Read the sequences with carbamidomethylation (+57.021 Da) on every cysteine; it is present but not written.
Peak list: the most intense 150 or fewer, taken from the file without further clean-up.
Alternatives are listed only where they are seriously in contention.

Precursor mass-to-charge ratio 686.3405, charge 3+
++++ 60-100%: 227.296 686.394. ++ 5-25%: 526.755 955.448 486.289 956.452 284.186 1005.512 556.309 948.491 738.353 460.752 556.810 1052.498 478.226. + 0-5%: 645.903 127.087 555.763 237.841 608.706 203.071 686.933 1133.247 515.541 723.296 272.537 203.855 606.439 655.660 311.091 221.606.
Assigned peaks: 526.755 y11++, 955.448 y10, 956.452 y10 isotope, 1005.512 b11, 948.491 b10, 738.353 b8, 1052.498 y11, 478.226 y10++
ID: DGPRGPTGPIGPP(+15.99)GPAGQP(+15.99)GDK [0.35]; or something unlisted [0.65]
Measured neutral mass: 2056.000 Da

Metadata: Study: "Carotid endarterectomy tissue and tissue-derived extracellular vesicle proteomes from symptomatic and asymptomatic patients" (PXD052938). This sample is of Homo sapiens origin. Peptides were generated by digestion with trypsin. MS2 spectra: HCD, acquired on Orbitrap Exploris 480.